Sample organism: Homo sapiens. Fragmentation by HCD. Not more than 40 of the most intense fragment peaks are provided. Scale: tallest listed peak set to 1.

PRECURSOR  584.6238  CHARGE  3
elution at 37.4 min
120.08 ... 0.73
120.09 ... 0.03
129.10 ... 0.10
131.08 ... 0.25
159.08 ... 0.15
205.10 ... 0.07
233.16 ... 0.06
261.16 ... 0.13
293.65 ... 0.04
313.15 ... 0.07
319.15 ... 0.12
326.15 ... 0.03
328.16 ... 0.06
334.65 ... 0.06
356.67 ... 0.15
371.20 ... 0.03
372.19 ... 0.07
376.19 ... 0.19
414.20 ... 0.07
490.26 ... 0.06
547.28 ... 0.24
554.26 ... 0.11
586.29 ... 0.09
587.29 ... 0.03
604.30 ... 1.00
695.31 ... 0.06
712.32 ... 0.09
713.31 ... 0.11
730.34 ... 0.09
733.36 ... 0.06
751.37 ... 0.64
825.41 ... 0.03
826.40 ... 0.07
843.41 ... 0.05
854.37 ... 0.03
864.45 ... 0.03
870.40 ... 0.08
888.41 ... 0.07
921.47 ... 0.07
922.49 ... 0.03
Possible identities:
1. SAPTNTGTTGLFGGTQNK - 0.99
Mods: none
Molecular formula: C73H118N22O28
Monoisotopic mass: 1750.8486 Da
Error: +0.6 ppm
Cleavages seen: 9 of 17
Protein: Nucleoporin p54 (NUP54, Q7Z3B4)
Organism: Homo sapiens
Order not fixed by the main ion series: S1-A2, P3-T8, T15-Q16, N17-K18
Identified fragments:
- 120.08: immonium F
- 129.10: y1-H2O
- 131.08: y2++
- 159.08: b2
- 205.10: internal-FG
- 261.16: y2
- 293.65: y6-H2O++
- 313.15: internal-PTN
- 371.20: y3-H2O
- 372.19: y3-NH3
- 376.19: y7++
- 414.20: internal-PTNT
- 490.26: y4
- 547.28: y5
- 554.26: b6-H2O
- 586.29: y6-H2O
- 604.30: y6
- 712.32: b8-H2O
- 713.31: b8-NH3
- 730.34: b8
- 733.36: y7-H2O
- 751.37: y7
- 864.45: y8
- 870.40: b10-H2O
- 888.41: b10
- 921.47: y9